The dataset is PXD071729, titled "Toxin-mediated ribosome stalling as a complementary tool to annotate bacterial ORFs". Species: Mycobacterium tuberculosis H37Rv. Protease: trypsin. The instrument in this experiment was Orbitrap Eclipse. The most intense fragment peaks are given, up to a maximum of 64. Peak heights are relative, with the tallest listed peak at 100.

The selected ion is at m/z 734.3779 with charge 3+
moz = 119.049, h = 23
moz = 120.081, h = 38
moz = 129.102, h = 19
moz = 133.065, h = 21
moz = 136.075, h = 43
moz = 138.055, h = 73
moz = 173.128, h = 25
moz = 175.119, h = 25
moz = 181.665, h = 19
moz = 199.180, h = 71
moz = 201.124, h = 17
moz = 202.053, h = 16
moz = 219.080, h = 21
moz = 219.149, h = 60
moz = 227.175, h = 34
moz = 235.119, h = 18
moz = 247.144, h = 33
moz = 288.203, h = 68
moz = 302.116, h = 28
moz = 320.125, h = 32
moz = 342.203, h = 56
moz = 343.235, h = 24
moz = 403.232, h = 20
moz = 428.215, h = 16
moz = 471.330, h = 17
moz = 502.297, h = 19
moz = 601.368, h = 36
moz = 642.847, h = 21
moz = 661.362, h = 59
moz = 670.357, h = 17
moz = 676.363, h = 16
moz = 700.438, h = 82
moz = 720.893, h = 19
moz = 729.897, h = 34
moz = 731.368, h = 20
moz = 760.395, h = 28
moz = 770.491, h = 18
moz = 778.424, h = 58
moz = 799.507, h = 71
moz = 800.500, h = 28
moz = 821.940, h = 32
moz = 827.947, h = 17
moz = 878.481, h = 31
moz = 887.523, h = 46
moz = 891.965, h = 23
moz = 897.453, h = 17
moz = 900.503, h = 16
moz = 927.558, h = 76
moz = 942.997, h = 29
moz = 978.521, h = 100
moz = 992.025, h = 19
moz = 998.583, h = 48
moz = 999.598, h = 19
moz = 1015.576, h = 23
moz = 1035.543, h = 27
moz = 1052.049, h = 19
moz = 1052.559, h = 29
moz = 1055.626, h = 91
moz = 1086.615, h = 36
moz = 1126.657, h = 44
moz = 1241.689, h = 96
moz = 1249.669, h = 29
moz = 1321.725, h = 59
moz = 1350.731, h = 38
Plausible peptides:
* AM(ox)TVEW(kyn)ITYAQSLTDKPVK (prob. 85%)
Theoretical neutral mass: 2200.1086 Da; Mass error: +1.5 ppm; Intensity explained: 18%; Backbone bonds with an ion: 11 of 18; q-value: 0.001; Source protein: 5-methyltetrahydropteroyltriglutamate--homocysteine methyltransferase (metE, P9WK07); Protein positions: 537-555; Protein's organism: Mycobacterium tuberculosis; Observed mass: 2200.112 Da; Order taken from the database: A1-M2, E5-I7, L13-D15, P17-K19
Assignments:
  129.10 y1-H2O
  136.08 immonium Y
  219.08 b2
  302.12 b3-H2O
  320.13 b3
  343.24 y3
  471.33 y4
  800.50 y7
  887.52 y8
  891.97 y15^2
  992.03 y17^2
  1015.58 y9
  1086.62 y10
  1249.67 y11
  1350.73 y12